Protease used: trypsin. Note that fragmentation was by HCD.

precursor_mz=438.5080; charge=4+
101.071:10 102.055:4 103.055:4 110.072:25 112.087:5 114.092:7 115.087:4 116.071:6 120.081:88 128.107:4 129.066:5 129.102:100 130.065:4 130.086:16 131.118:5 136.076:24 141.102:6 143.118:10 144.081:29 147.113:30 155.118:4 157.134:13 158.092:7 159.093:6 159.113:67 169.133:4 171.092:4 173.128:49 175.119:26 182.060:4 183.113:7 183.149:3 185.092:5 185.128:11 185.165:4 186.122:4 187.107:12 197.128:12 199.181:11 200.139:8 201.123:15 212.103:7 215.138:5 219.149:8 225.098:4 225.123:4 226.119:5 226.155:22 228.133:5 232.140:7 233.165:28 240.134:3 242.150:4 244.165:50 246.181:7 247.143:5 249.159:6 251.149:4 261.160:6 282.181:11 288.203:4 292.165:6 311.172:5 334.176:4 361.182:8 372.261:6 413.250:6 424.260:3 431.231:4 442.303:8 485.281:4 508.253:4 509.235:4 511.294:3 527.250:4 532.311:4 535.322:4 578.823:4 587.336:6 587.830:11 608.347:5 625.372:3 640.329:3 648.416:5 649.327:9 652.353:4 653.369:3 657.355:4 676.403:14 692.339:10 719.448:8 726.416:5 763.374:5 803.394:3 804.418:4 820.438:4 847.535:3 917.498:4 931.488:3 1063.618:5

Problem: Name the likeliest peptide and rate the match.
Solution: ISVFIQTDKALYKPK, probability 99%

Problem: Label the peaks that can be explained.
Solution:
y1: 147.113
y2: 244.165
y3: 372.261
y4: 535.322
y5: 648.416
y6: 719.448
y7: 847.535
y9: 1063.618
y9++: 532.311
y12++: 726.416
b2: 201.123
y1-H2O: 129.102
y1-NH3: 130.086
y2-H2O: 226.155
y10-H2O++: 587.336
y10-NH3++: 587.830
b2-H2O: 183.113
b3-H2O: 282.181
a2: 173.128
internal SVF: 334.176
imm(Q): 101.071
imm(F): 120.081
imm(Y): 136.076